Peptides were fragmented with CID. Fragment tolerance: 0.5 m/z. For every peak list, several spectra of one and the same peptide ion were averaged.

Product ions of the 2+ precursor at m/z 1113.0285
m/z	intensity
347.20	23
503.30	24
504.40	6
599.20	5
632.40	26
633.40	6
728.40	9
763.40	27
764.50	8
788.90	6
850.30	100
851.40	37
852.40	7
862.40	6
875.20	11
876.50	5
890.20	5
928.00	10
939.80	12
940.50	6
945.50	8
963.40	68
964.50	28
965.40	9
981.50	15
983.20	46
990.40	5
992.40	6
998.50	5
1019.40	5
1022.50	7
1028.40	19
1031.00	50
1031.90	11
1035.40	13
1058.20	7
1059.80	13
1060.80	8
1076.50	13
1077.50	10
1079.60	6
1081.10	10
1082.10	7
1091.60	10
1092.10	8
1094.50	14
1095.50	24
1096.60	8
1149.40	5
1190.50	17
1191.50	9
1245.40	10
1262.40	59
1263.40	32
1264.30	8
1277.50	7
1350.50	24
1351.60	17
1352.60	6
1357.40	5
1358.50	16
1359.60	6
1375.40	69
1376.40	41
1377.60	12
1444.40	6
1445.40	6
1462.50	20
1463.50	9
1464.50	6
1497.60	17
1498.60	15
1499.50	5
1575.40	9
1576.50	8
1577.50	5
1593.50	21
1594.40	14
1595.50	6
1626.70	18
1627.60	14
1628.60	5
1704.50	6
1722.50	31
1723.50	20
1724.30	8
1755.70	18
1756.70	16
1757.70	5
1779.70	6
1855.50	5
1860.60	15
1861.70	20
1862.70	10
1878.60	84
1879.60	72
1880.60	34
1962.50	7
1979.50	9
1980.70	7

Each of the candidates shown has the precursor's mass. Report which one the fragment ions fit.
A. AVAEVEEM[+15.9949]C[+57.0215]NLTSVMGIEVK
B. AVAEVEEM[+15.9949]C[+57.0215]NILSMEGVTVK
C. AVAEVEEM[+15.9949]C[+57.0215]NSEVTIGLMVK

B, that is, AVAEVEEM[+15.9949]C[+57.0215]NILSMEGVTVK. b and y ions matched to peaks: 19 for A, 28 for B and 17 for C.

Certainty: 99%
Fragment annotation:
347.20,y3
503.30,y5
504.40,y5 isotope
599.20,b6
632.40,y6
633.40,y6 isotope
728.40,b7
763.40,y7
764.50,y7 isotope
850.30,y8
851.40,y8 isotope
875.20,b8
928.00,y16++
945.50,y9-H2O
963.40,y9
964.50,y9 isotope
992.40,y17++
1035.40,b9
1076.50,y10
1077.50,y10 isotope
1149.40,b10
1190.50,y11
1191.50,y11 isotope
1245.40,b11-NH3
1262.40,b11
1263.40,b11 isotope
1350.50,y12
1351.60,y12 isotope
1357.40,b12-H2O
1358.50,b12-NH3
1359.60,b12-NH3 isotope
1375.40,b12
1376.40,b12 isotope
1444.40,b13-H2O
1462.50,b13
1463.50,b13 isotope
1497.60,y13
1498.60,y13 isotope
1593.50,b14
1594.40,b14 isotope
1626.70,y14
1627.60,y14 isotope
1704.50,b15-H2O
1722.50,b15
1723.50,b15 isotope
1755.70,y15
1756.70,y15 isotope
1779.70,b16
1860.60,b17-H2O
1861.70,b17-NH3
1862.70,b17-NH3 isotope
1878.60,b17
1879.60,b17 isotope
1979.50,b18
1980.70,b18 isotope